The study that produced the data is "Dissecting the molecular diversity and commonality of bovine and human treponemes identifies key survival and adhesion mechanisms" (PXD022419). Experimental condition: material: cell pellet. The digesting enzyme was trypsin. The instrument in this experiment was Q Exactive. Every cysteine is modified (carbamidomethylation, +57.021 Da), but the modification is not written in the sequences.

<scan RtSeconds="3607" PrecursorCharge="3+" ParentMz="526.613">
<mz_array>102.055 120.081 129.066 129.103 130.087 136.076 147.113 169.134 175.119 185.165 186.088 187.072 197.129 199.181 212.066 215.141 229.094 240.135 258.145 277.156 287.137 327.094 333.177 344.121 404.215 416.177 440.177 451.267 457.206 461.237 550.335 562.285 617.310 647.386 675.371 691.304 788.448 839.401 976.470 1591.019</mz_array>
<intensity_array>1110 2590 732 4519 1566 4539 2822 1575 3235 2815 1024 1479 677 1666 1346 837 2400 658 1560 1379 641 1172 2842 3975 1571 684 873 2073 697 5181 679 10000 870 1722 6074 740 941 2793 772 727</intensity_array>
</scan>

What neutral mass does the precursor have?
It is 1576.817 Da, since (m/z − 1.00728) × 3 gives that value.

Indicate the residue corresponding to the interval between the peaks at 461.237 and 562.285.
Subtraction gives 101.048, which matches the residue mass of threonine (T) (101.048).

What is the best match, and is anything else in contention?
NNDLYAVIITGAGEK, 0.99

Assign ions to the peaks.
m/z 147.113: y1
m/z 333.177: y3
m/z 404.215: y4
m/z 461.237: y5
m/z 562.285: y6
m/z 675.371: y7
m/z 788.448: y8
m/z 229.094: b2
m/z 344.121: b3
m/z 457.206: b4
m/z 691.304: b6
m/z 129.103: y1-H2O
m/z 130.087: y1-NH3
m/z 258.145: y2-H2O
m/z 212.066: b2-NH3
m/z 327.094: b3-NH3
m/z 440.177: b4-NH3
m/z 129.066: int. GA
m/z 186.088: int. GAG
m/z 187.072: int. GE
m/z 197.129: int. IT-H2O
m/z 215.141: int. IT
m/z 277.156: int. LY
m/z 287.137: int. TGAG
m/z 102.055: immonium E
m/z 136.076: immonium Y
Probable co-eluting peptide: RVFITDDEKELLPVYLR (4+), giving y1 175.119, y3 451.267, y4 550.335, y5 647.386, b8 976.470